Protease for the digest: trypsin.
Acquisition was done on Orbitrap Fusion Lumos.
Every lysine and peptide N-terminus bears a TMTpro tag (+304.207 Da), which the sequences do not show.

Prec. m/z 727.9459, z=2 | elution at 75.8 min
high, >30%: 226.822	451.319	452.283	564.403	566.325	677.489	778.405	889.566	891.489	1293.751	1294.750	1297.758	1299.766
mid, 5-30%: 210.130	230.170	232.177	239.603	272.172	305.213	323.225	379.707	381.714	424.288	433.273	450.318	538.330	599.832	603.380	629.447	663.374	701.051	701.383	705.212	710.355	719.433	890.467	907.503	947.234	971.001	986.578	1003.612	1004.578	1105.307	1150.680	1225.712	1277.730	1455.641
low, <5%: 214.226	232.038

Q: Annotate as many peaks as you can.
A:
451.319: y1 +K
564.403: y2 +L
677.489: y3 +L
889.566: y5 +PD
1003.612: y6 +N
452.283: b1 +F
566.325: b2 +N
663.374: b3 +P
778.405: b4 +D
891.489: b5 +L
1004.578: b6 +L
424.288: a1
538.330: a2
719.433: precursor-NH3^2
305.213: whole tag

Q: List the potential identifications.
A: FNPDLLK - very high

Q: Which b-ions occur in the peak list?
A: b1, b2, b3, b4, b5 and b6.

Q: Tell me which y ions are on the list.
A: y1, y2, y3, y5 and y6.

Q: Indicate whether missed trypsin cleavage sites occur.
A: None present.